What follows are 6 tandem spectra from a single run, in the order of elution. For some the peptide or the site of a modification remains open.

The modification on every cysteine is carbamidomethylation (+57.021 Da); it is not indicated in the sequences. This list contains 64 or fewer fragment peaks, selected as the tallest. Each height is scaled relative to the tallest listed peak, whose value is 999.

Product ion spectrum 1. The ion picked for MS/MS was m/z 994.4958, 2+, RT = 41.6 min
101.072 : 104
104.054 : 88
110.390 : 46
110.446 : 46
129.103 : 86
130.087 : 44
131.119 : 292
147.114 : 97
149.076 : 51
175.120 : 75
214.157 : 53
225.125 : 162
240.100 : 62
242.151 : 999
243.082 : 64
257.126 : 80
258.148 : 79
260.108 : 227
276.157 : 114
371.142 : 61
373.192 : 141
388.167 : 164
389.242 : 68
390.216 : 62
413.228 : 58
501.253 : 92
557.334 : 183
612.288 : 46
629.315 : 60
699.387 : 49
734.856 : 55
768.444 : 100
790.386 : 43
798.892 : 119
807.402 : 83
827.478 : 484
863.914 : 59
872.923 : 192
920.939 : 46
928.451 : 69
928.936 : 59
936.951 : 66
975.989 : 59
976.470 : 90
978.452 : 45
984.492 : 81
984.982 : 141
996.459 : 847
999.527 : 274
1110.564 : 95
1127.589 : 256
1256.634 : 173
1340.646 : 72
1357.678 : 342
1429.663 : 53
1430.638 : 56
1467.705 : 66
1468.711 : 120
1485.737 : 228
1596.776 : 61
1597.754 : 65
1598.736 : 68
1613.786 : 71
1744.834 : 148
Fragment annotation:
* 147.114 = y1
* 276.157 = y2
* 389.242 = y3
* 557.334 = y5
* 827.478 = y7
* 999.527 = y9
* 1127.589 = y10
* 1256.634 = y11
* 1357.678 = y12
* 1485.737 = y13
* 1613.786 = y14
* 807.402 = y14²⁺
* 1744.834 = y15
* 872.923 = y15²⁺
* 936.951 = y16²⁺
* 242.151 = b2
* 373.192 = b3
* 501.253 = b4
* 629.315 = b5
* 1429.663 = b12
* 1597.754 = b14
* 129.103 = y1-H2O
* 130.087 = y1-NH3
* 258.148 = y2-H2O
* 1110.564 = y10-NH3
* 1340.646 = y12-NH3
* 1468.711 = y13-NH3
* 734.856 = y13-NH3²⁺
* 1596.776 = y14-NH3
* 798.892 = y14-NH3²⁺
* 863.914 = y15-H2O²⁺
* 225.125 = b2-NH3
* 612.288 = b5-NH3
* 214.157 = a2
* 984.492 = precursor-H2O²⁺
* 984.982 = precursor-NH3²⁺
* 257.126 = int(QQ)
* 260.108 = int(QM)
* 388.167 = int(QMQ)
* 101.072 = Imm-Q
* 104.054 = Imm-M
Best match: LQMQQTEQGDNRPALEK picked at isotope +2 [confident, 99%]
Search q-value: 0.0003; Neutral mass: 1986.977 Da (M+2 peak)

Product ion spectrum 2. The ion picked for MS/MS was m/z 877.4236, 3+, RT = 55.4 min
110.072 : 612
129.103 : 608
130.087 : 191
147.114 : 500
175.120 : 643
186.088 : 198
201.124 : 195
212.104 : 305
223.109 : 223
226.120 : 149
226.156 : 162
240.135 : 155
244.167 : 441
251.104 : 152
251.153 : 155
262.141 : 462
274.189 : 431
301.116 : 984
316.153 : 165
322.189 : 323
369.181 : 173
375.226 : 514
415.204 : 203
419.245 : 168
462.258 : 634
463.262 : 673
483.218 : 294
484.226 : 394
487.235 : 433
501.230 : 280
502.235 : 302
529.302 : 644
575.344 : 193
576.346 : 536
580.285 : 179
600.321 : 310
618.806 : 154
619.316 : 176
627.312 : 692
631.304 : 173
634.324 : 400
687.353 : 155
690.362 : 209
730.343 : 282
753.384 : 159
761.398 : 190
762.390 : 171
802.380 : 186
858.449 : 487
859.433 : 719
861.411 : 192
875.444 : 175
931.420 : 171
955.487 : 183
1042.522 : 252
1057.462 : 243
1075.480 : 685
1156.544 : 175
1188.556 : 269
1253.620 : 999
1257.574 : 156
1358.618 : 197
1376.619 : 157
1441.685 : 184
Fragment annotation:
* 147.114 = y1
* 244.167 = y2
* 529.302 = y5
* 753.384 = y7
* 955.487 = y9
* 1042.522 = y10
* 1253.620 = y12
* 627.312 = y12²⁺
* 1441.685 = y14
* 251.104 = b2
* 487.235 = b4
* 600.321 = b5
* 687.353 = b6
* 802.380 = b7
* 931.420 = b8
* 1075.480 = b10
* 1188.556 = b11
* 1376.619 = b13
* 129.103 = y1-H2O
* 130.087 = y1-NH3
* 226.156 = y2-H2O
* 618.806 = y12-NH3²⁺
* 1057.462 = b10-H2O
* 1257.574 = b12-H2O
* 1358.618 = b13-H2O
* 223.109 = a2
* 201.124 = int(LS)
* 212.104 = int(PN)
* 251.153 = int(HL)
* 316.153 = int(LSD)
* 501.230 = int(PNSTT)
* 110.072 = Imm-H
* 502.235 = int(PNSTT) iso1
Best match: SYVHLSDESGISTPNSTTSHPSTPK picked at isotope +1 [confident, 99%]
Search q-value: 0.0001; Neutral mass: 2629.249 Da (M+1 peak)

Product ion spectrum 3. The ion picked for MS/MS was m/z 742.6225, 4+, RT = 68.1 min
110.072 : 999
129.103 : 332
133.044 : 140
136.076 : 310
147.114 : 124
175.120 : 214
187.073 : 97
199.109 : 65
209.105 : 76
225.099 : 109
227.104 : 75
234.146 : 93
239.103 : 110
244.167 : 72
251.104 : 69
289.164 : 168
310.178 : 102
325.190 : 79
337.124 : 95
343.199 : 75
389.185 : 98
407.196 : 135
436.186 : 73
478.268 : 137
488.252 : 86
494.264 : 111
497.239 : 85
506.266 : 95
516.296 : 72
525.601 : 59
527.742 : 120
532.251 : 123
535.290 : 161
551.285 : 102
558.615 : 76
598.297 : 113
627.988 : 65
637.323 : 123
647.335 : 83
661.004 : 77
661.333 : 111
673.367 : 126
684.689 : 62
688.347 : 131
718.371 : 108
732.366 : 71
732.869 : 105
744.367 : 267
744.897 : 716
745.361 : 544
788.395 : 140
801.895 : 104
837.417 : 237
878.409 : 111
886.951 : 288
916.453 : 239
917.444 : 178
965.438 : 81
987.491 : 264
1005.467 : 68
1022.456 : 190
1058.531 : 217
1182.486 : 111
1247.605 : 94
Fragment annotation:
* 175.120 = y1
* 673.367 = y6
* 788.395 = y7
* 916.453 = y9
* 987.491 = y10
* 1058.531 = y11
* 598.297 = y12²⁺
* 532.251 = b4
* 527.742 = b8²⁺
* 745.361 = b12²⁺
* 497.239 = b12³⁺
* 801.895 = b13²⁺
* 837.417 = b14²⁺
* 558.615 = b14³⁺
* 886.951 = b15²⁺
* 637.323 = b16³⁺
* 661.004 = b17³⁺
* 187.073 = int(AD)
* 209.105 = int(AH)
* 110.072 = Imm-H
* 136.076 = Imm-Y
* 661.333 = b17³⁺ iso1
Best match: RYPN(+0.98)QQEHLAHNIAVHAAGADAAIQDR [leaning, 80%]
Neutral mass: 2966.461 Da

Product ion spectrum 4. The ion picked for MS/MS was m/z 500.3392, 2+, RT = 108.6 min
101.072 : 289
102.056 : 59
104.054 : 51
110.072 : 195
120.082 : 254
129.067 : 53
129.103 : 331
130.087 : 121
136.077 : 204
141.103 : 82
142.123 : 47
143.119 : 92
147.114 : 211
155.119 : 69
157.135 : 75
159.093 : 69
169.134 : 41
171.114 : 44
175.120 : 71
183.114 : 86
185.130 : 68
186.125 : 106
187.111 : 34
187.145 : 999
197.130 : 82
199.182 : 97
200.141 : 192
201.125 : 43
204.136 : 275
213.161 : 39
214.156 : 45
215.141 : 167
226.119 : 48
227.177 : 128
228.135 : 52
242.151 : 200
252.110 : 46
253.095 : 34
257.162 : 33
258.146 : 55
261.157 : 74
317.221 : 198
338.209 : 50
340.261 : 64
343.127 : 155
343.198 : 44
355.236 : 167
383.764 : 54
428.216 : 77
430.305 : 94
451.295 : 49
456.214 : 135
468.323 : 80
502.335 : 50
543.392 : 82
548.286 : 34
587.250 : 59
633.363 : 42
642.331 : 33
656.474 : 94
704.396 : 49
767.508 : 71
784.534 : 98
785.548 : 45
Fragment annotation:
* 147.114 = y1
* 204.136 = y2
* 317.221 = y3
* 430.305 = y4
* 543.392 = y5
* 656.474 = y6
* 784.534 = y7
* 215.141 = b2
* 343.198 = b3
* 129.103 = y1-H2O
* 130.087 = y1-NH3
* 186.125 = y2-H2O
* 187.111 = y2-NH3
* 767.508 = y7-NH3
* 197.130 = b2-H2O
* 187.145 = a2
* 340.261 = int(LLI)
* 355.236 = int(LQL)
* 468.323 = int(LQLL)
* 101.072 = Imm-Q
Best match: TLQLLIIGK picked at isotope +1 [confident, 99%]
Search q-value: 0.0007; Neutral mass: 998.664 Da (M+1 peak)

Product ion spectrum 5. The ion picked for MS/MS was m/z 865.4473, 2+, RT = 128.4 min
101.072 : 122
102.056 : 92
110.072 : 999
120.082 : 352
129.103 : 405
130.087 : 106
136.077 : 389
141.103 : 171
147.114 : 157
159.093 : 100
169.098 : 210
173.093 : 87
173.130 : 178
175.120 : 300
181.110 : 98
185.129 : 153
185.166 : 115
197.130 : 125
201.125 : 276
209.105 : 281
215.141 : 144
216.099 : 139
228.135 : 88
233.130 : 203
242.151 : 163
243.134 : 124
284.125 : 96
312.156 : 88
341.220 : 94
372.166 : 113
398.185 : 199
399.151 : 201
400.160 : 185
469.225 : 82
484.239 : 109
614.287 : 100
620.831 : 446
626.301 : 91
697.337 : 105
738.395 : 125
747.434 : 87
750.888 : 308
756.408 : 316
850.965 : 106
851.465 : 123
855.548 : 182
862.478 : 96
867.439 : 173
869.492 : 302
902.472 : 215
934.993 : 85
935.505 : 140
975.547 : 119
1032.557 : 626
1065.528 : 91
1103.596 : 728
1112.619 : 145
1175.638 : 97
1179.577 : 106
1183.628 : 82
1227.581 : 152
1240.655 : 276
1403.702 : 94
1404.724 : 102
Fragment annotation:
* 175.120 = y1
* 756.408 = y6
* 869.492 = y7
* 1032.557 = y8
* 1103.596 = y9
* 1240.655 = y10
* 620.831 = y10²⁺
* 750.888 = y12²⁺
* 626.301 = b5
* 697.337 = b6
* 738.395 = y6-H2O
* 201.125 = a2
* 181.110 = int(HA-CO)
* 185.129 = int(AL)
* 209.105 = int(HA)
* 372.166 = int(YHA)
* 398.185 = int(PYH)
* 469.225 = int(PYHA)
* 110.072 = Imm-H
* 120.082 = Imm-F
* 136.077 = Imm-Y
Best match: LDPYHAYISYALFR picked at isotope +1 [confident, 99%]
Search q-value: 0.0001; Neutral mass: 1728.880 Da (M+1 peak)

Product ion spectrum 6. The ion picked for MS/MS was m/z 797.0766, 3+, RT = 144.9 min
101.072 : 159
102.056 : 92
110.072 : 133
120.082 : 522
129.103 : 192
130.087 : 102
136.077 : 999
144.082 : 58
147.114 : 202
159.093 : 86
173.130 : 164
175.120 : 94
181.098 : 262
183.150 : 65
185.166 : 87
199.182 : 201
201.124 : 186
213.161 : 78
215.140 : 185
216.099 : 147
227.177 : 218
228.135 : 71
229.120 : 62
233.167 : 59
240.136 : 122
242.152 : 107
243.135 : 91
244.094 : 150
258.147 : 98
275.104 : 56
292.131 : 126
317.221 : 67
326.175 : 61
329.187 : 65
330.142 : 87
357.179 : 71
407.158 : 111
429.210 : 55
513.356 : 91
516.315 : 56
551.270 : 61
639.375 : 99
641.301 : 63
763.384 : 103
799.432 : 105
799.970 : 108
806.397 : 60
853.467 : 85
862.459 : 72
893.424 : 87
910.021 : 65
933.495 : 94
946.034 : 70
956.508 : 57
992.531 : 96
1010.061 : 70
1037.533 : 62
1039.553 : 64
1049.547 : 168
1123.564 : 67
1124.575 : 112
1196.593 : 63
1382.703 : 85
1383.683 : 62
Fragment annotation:
* 147.114 = y1
* 317.221 = y3
* 516.315 = y5
* 1196.593 = y12
* 1382.703 = y14
* 956.508 = y19²⁺
* 1049.547 = y21²⁺
* 292.131 = b2
* 407.158 = b3
* 129.103 = y1-H2O
* 130.087 = y1-NH3
* 862.459 = y17-H2O²⁺
* 275.104 = b2-NH3
* 242.152 = int(AGL)
* 244.094 = int(DAG)
* 357.179 = int(DAGL)
* 101.072 = Imm-Q
* 120.082 = Imm-F
* 136.077 = Imm-Y
Best match: YQDAGLFVISVSGEASQVAQGIK with a sodium ion in place of a proton (+21.982 Da); the site is not settled [tentative, 40%]
Neutral mass: 2388.208 Da

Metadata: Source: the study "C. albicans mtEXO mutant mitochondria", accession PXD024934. The sample analysed here came from Candida albicans. Experimental condition: material: isolated mitochondria; extract: FASP trypsin digest. Enzyme: trypsin. Mass spectrometer: LTQ Orbitrap Elite. Fragmentation method: HCD.